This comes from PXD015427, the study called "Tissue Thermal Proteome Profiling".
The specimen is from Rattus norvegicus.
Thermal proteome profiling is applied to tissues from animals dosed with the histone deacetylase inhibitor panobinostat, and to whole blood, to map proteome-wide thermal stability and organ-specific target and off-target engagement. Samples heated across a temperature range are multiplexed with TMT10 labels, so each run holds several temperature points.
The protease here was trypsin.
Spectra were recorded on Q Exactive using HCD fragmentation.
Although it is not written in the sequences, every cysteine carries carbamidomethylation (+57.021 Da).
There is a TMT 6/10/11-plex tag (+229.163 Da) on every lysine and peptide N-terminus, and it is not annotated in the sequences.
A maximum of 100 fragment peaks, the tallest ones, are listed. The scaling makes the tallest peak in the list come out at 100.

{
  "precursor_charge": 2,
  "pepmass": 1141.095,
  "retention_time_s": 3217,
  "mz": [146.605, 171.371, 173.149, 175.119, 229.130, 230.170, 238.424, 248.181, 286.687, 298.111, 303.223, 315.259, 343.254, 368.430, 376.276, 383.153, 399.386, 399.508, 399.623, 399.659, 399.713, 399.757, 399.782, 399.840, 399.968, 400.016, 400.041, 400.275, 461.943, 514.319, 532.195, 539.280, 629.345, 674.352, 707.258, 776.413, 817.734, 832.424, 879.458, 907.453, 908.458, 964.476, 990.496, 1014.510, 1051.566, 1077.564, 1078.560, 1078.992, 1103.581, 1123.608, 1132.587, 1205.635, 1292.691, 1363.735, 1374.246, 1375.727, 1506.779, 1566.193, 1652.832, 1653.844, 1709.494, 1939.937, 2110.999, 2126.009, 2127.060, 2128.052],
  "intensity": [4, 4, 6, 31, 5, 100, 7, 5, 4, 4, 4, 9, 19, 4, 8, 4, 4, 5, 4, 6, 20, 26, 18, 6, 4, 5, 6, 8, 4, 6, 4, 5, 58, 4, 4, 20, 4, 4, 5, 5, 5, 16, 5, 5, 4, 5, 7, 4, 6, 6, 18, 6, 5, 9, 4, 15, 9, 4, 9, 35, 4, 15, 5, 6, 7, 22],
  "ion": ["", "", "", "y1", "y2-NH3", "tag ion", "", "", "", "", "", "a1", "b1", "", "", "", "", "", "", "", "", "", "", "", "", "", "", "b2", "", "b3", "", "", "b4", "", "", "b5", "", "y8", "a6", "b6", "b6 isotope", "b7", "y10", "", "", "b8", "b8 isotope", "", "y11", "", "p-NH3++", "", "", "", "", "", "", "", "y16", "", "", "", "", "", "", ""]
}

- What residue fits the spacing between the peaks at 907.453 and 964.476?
  The interval measures 57.023 and matches glycine (G), residue mass 57.021.

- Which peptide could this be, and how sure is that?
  {"LGNDFMGLTLASSQAVSNAR": "99%"}

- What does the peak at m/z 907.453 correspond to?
  At m/z 907.453 the ion is b6, which denotes the first 6 residues (LGNDFM), charge 1+.

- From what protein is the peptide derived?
  Glyoxalase domain-containing protein 4 (Glod4, Q5I0D1), residues 82 to 101; it is shared, with other genes numbering 1.